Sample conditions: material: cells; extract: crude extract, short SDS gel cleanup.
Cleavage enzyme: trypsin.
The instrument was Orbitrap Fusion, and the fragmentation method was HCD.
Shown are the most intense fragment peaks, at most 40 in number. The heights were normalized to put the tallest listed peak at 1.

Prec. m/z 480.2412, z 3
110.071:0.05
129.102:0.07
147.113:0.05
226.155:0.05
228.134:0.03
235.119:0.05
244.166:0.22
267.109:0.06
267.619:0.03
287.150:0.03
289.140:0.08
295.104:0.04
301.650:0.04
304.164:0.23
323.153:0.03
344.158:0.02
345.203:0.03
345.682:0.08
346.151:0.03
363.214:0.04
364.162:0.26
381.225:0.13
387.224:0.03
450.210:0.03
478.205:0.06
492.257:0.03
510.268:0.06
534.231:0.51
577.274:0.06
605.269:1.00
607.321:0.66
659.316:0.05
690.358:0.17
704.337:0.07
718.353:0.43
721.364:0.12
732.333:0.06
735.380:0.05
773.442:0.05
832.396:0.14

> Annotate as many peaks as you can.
[(110.071, "immonium H"), (129.102, "y1-H2O"), (147.113, "y1"), (226.155, "y2-H2O"), (228.134, "int. LN"), (235.119, "int. HP"), (244.166, "y2"), (267.109, "int. EH"), (267.619, "b4(2+)"), (287.150, "b2-NH3"), (304.164, "y5(2+)"), (346.151, "int. PEH-H2O"), (363.214, "y3-H2O"), (364.162, "int. PEH"), (381.225, "y3"), (478.205, "int. NPEH"), (492.257, "y4-H2O"), (510.268, "y4"), (534.231, "b4"), (577.274, "a5"), (605.269, "b5"), (607.321, "y5"), (690.358, "a6"), (704.337, "y6-NH3"), (718.353, "b6"), (721.364, "y6"), (832.396, "b7")]

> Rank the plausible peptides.
FRDDALNPEHPK
Posterior probability: 0.99
Not ruled out: none